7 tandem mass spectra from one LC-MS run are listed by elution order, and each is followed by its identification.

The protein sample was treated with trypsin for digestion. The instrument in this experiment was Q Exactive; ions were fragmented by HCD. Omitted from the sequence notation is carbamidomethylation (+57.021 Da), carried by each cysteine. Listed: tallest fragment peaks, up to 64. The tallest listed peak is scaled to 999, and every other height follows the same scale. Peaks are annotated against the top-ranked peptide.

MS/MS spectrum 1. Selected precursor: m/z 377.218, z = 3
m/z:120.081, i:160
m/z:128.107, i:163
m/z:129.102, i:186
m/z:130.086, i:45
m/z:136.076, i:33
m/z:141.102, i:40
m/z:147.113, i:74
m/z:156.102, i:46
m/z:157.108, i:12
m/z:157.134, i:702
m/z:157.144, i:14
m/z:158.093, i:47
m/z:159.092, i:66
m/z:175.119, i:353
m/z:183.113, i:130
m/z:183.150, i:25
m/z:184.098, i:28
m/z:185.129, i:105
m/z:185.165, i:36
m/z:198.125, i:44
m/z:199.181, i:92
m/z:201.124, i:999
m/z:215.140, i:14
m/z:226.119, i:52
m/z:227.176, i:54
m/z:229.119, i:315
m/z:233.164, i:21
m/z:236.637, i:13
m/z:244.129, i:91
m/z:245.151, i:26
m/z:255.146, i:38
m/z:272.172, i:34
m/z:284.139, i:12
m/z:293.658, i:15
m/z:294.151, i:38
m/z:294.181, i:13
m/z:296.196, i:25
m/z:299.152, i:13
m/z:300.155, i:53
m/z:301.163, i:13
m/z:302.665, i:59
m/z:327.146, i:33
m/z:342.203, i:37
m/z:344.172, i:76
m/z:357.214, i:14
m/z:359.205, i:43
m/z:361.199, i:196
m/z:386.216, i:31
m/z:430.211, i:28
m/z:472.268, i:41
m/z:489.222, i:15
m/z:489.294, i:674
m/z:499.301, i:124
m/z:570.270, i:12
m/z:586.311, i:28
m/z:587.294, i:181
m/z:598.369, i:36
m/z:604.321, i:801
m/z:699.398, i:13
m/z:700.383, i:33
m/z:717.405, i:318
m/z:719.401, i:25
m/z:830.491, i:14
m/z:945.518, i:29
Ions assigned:
  201.124 internal LD-CO
  604.321 y4
  157.134 a2
  489.294 y3
  175.119 y1
  717.405 y5
  229.119 internal LD
  361.199 y2
  587.294 y4-NH3
  185.129 b2
  199.181 internal LI-CO
  244.129 internal N(deam)K
  344.172 y2-NH3
  159.092 imm W
  302.665 y4++
  227.176 internal LI
  300.155 b3
  158.093 y1-NH3
  359.205 y5++
  472.268 y3-NH3
  294.151 y4-NH3++
  342.203 internal LDL
  700.383 y5-NH3
  945.518 y7
  586.311 y4-H2O
  430.211 internal N(deam)KW
  245.151 y3++
  830.491 y6
  357.214 internal IN(deam)K
  236.637 y3-NH3++
  157.108 y1-H2O
Ranked matches: {"ALDLIN(deam)KWR": 0.99}
Calculated mass: 1128.6291 Da; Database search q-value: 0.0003

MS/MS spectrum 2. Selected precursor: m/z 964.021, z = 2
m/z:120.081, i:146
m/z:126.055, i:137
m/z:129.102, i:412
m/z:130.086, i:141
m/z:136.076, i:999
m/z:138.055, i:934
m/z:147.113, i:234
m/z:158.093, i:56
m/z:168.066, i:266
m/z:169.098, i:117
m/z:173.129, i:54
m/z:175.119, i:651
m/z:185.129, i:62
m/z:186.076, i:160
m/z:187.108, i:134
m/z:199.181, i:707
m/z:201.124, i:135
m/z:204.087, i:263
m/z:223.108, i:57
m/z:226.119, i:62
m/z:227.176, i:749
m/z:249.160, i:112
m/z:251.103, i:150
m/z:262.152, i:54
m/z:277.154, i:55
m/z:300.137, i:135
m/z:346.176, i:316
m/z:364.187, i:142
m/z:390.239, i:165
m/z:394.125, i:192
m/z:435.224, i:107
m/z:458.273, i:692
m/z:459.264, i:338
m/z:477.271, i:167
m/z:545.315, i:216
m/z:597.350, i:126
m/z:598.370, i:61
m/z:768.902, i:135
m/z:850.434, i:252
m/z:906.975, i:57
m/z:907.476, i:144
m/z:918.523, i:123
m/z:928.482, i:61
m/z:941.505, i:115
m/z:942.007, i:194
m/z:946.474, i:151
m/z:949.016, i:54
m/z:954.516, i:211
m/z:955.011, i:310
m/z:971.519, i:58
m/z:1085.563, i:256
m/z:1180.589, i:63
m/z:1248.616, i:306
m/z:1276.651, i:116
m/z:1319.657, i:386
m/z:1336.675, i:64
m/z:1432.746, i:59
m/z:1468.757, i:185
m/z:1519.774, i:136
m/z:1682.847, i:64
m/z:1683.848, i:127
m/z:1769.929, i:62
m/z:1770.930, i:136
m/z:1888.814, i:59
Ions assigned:
  136.076 imm Y
  227.176 b2
  199.181 a2
  458.273 y4
  175.119 y1
  1319.657 y11-NH3
  459.264 b4-H2O
  346.176 internal LYS-H2O
  955.011 precursor-NH3++
  1248.616 y10-NH3
  850.434 y14++
  954.516 precursor-H2O++
  1468.757 b12
  477.271 b4
  390.239 b3
  251.103 internal YS
  907.476 y15++ isotope
  364.187 internal LYS
  1519.774 y13-NH3
  768.902 y13++
  201.124 internal SI
  187.108 internal VS
  1683.848 y14-NH3 isotope
  597.350 y5-NH3
  169.098 internal VS-H2O
  249.160 internal LY-CO
  435.224 internal YSIA
  1336.675 y11
  1682.847 y14-NH3
  185.129 internal IA
  1432.746 y12-NH3
  971.519 y8-NH3
  223.108 internal YS-CO
  906.975 y15++
  158.093 y1-NH3
  277.154 internal LY
  173.129 internal SI-CO
  262.152 y2
Ranked matches: {"ILYSIAYNCTLRPVSR as its M+1 isotope": 0.99}
Calculated mass: 1925.0193 Da; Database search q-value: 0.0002

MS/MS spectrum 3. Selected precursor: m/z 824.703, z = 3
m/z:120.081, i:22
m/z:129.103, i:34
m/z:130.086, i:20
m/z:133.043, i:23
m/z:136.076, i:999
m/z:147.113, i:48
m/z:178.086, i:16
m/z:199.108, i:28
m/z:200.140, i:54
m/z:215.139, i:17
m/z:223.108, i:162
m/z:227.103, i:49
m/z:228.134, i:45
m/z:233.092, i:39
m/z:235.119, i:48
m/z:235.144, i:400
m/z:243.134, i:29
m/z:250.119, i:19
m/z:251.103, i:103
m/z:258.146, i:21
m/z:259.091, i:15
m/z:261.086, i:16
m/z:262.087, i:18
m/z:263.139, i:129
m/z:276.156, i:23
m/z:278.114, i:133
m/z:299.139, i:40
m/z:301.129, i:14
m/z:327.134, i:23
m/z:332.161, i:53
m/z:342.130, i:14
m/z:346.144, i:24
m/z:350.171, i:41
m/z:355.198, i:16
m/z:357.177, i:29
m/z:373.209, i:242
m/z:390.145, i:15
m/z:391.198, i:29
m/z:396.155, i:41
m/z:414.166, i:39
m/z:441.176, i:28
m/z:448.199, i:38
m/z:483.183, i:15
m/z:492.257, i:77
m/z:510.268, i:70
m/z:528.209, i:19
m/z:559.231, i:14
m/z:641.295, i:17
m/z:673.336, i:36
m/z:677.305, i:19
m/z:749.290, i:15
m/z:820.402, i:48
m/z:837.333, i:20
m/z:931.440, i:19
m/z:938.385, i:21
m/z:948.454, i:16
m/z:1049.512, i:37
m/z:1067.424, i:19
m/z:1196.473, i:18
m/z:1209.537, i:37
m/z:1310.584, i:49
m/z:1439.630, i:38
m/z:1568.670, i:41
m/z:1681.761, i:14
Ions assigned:
  136.076 imm Y
  235.144 a2
  373.209 y3
  223.108 internal YS-CO
  278.114 internal YN
  263.139 b2
  251.103 internal YS
  492.257 y4-H2O
  510.268 y4
  200.140 internal NL-CO
  332.161 b3-H2O
  1310.584 y10
  227.103 internal PE
  820.402 y6
  235.119 internal HP
  147.113 y1
  228.134 internal NL
  350.171 b3
  396.155 internal YSY-H2O
  1568.670 y12
  299.139 internal YY-CO
  233.092 internal YS-H2O
  414.166 internal YSY
  448.199 internal FYH
  1439.630 y11
  1049.512 y8
  1209.537 y9
  673.336 y5
  129.103 y1-H2O
  391.198 internal YNL
  243.134 internal LE
  357.177 internal NLE
  199.108 internal PE-CO
  441.176 internal YYN
  133.043 imm C(cam)
  276.156 y2
  327.134 internal YY
  120.081 imm F
  258.146 y2-H2O
  130.086 y1-NH3
  528.209 internal SYYN
  250.119 internal YN-CO
  931.440 y7-NH3
  262.087 internal TC
  215.139 internal LE-CO
  355.198 y3-H2O
  948.454 y7
  259.091 internal EE
  390.145 internal CTQ
  301.129 internal YH
  1681.761 y13
Ranked matches: {"VYSYYNLEETCTQFYHPEK as its M+1 isotope": 0.99}
Calculated mass: 2470.0787 Da; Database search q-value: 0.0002

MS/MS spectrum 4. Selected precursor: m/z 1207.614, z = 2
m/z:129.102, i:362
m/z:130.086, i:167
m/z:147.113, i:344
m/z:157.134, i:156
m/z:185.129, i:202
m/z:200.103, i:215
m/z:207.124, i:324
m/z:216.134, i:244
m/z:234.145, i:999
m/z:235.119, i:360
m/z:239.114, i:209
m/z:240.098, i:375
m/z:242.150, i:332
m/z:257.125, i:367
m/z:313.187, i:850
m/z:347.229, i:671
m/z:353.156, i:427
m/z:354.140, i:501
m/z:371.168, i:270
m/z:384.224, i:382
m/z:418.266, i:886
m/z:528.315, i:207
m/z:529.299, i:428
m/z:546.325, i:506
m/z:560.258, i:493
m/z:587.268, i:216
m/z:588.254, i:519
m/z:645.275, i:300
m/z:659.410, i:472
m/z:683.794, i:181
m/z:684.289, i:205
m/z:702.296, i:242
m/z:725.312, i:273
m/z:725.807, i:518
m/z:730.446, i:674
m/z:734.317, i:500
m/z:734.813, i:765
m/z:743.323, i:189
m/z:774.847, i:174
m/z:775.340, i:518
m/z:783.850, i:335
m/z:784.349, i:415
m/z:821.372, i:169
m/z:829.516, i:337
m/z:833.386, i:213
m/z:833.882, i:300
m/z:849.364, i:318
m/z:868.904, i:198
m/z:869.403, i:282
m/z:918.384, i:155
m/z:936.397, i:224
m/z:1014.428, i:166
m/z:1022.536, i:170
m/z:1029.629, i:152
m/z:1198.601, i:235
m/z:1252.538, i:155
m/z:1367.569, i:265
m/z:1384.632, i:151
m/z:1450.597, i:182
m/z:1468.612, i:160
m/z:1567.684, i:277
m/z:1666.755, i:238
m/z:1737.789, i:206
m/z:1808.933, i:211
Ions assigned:
  234.145 y2
  418.266 y4
  313.187 internal ALQ
  734.813 b14-NH3++
  730.446 y7
  347.229 y3
  588.254 b5-NH3
  546.325 y5
  354.140 b3-NH3
  734.317 b14-H2O++
  659.410 y6
  529.299 y5-NH3
  353.156 b3-H2O
  784.349 b15-NH3++
  384.224 internal ALQA
  240.098 b2-NH3
  257.125 b2
  129.102 y1-H2O
  235.119 internal PH
  147.113 y1
  829.516 y8
  783.850 b15-H2O++
  242.150 internal LQ
  207.124 internal PH-CO
  849.364 b8-NH3
  833.882 b16-NH3++
  645.275 b6-NH3
  869.403 b17-NH3++
  1567.684 b15-NH3
  371.168 b3
  1367.569 b13-NH3
  216.134 y2-H2O
  702.296 b7-NH3
  1666.755 b16-NH3
  1198.601 precursor-NH3++
  936.397 b9-NH3
  587.268 b5-H2O
  200.103 internal QA
  833.386 b16-H2O++
  1808.933 y18
  239.114 b2-H2O
  528.315 y5-H2O
  1737.789 b17-NH3
  684.289 b13-NH3++
  185.129 internal AL
  868.904 b17-H2O++
  743.323 b14++
  683.794 b13-H2O++
  130.086 y1-NH3
  1468.612 b14-NH3
  157.134 internal AL-CO
  1252.538 b12-NH3
  1029.629 y10
Ranked matches: {"QQNPHGGFSSTQDTVVALQALSK as its M+1 isotope": 0.99}
Calculated mass: 2412.2034 Da; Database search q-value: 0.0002

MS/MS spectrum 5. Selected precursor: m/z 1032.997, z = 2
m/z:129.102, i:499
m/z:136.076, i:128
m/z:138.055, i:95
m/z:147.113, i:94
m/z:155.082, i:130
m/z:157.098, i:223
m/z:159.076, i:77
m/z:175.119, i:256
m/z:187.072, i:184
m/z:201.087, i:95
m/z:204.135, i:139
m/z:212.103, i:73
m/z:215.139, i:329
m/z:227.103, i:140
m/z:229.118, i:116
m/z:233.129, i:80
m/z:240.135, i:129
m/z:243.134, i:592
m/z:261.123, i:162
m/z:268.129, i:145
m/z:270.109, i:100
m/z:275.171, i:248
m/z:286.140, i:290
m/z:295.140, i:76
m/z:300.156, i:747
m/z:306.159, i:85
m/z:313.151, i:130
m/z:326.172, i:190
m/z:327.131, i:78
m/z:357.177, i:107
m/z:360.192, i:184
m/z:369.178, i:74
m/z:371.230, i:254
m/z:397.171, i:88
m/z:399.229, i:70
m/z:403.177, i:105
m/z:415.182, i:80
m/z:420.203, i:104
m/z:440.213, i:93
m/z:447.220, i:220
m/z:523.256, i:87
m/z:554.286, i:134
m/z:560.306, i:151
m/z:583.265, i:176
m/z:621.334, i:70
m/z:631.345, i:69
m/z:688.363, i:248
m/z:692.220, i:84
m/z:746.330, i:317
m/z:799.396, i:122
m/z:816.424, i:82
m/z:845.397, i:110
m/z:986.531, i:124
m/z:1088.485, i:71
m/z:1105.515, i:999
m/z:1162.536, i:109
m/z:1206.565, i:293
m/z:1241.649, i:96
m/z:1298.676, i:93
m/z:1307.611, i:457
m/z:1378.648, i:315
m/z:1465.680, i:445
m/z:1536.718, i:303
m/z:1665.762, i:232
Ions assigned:
  1105.515 y8
  300.156 b3
  243.134 b2
  129.102 internal GV-CO
  1307.611 y10
  1465.680 y12
  215.139 a2
  746.330 y5
  1378.648 y11
  1536.718 y13
  1206.565 y9
  286.140 internal EGV
  175.119 y1
  371.230 a4
  1665.762 y14
  157.098 internal GV
  360.192 internal PYV
  187.072 internal EG
  583.265 y4
  261.123 internal PY
  268.129 internal EGV-H2O
  136.076 imm Y
  229.118 internal VE
  845.397 y6
  357.177 internal GVEA
  403.177 y3-NH3
  420.203 y3
  201.087 internal EA
  523.256 internal PYVY
  306.159 y2
  233.129 internal PY-CO
  415.182 internal EGVE
  159.076 internal AS
  1088.485 y8-NH3
  399.229 b4
Ranked matches: {"LEGVEASATTPYVYYNMR as its M+1 isotope": 0.99}
Calculated mass: 2062.9670 Da; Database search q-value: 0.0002

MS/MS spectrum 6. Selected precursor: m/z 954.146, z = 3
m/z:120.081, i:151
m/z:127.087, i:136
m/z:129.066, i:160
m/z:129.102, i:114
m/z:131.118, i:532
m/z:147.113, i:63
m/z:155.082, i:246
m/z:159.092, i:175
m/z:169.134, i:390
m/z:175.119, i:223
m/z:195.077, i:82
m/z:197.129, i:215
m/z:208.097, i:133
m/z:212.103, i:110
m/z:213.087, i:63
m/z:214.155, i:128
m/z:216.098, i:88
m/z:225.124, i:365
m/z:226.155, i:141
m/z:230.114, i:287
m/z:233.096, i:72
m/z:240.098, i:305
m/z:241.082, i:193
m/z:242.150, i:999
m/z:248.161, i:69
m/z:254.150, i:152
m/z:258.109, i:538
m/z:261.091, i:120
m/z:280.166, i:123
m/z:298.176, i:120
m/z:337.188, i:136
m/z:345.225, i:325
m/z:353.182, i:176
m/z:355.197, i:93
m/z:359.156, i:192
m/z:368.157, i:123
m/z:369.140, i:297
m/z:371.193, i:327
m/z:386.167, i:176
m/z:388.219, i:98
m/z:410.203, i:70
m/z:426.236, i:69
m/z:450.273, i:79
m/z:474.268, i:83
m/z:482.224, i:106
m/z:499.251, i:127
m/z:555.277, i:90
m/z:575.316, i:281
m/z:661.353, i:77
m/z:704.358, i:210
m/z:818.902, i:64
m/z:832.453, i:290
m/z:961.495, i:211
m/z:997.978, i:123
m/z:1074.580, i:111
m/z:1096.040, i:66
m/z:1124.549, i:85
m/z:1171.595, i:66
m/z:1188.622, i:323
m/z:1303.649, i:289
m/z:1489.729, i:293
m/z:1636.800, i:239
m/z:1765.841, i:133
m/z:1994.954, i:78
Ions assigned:
  242.150 b2
  258.109 internal QE
  169.134 internal PV-CO
  225.124 b2-NH3
  371.193 b3
  345.225 y3
  1188.622 y10
  240.098 internal QE-H2O
  1489.729 y12
  832.453 y7
  1303.649 y11
  230.114 internal TQ
  575.316 y5
  155.082 internal GP
  1636.800 y13
  175.119 y1
  197.129 internal PV
  961.495 y8
  704.358 y6
  359.156 internal TQE
  386.167 internal QEQ
  353.182 b3-H2O
  159.092 imm W
  254.150 internal GPV
  120.081 imm F
  127.087 internal GP-CO
  1765.841 y14
  214.155 a2
  499.251 b4
  280.166 internal PVT-H2O
  997.978 y16++
  368.157 internal QEQ-H2O
  298.176 internal PVT
  1074.580 y9
  212.103 internal TQ-H2O
  482.224 b4-NH3
  355.197 internal GPVT
  555.277 internal PVTQE
  1124.549 y19++
  474.268 y4
  1994.954 y16
  426.236 internal PVTQ
  1171.595 y10-NH3
  1096.040 y18++
  818.902 y13++
Ranked matches: {"LQEQLGPVTQEFWDNLEKETEGLR as its M+1 isotope": 0.99}
Calculated mass: 2858.4087 Da; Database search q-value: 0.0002

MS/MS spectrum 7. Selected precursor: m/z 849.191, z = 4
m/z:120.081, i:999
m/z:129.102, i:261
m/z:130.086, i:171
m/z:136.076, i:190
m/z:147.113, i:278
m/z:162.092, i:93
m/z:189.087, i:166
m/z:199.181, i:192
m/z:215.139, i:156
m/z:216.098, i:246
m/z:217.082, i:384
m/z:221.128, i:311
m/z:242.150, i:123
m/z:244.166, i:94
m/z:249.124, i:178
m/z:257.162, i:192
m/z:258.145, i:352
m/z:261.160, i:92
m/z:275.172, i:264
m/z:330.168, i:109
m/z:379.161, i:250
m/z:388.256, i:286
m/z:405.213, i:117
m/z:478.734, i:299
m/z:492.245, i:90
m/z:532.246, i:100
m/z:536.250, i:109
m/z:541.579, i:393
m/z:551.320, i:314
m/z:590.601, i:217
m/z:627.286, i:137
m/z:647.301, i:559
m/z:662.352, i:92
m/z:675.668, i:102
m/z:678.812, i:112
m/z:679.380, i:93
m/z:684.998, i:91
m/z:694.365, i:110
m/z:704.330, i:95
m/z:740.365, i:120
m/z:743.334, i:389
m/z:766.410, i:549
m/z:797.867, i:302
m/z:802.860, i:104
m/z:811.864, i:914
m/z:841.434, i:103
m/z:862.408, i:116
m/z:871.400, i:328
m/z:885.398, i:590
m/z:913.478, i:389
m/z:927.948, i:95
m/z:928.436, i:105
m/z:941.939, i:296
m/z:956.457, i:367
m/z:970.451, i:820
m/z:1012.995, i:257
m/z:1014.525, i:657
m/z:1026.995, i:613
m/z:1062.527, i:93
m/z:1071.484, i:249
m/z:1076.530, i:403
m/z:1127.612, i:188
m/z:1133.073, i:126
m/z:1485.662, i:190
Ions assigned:
  120.081 imm F
  811.864 b14++
  970.451 b17++
  1014.525 y8
  1026.995 b18++
  885.398 b15++
  647.301 b17+++
  766.410 y6
  1076.530 b19++
  541.579 b14+++
  743.334 b13++
  913.478 y7
  217.082 b2
  956.457 b8
  258.145 y2-NH3
  551.320 y4
  221.128 internal TF-CO
  478.734 b8++
  941.939 b16++
  388.256 y3
  147.113 y1
  275.172 y2
  129.102 y1-H2O
  379.161 internal SQY
  1071.484 b9
  216.098 internal SQ
  590.601 b15+++
  257.162 y2-H2O
  1485.662 b13
  136.076 imm Y
  1127.612 y9
  249.124 internal TF
  130.086 y1-NH3
  189.087 a2
  215.139 internal IT
  1133.073 b20++
  242.150 internal LQ
  405.213 internal QYL
  678.812 b12++
  694.365 b6
  330.168 b3
  536.250 b9++
  802.860 b14-H2O++
  841.434 b7
  679.380 y5
  662.352 y5-NH3
  261.160 internal FI
  684.998 b18+++
  492.245 internal SQYL
Ranked matches: {"SEIAHRFN(deam)DVGEEHFIGLVLITFSQYLQK as its M+2 isotope": 0.90}
Calculated mass: 3390.7248 Da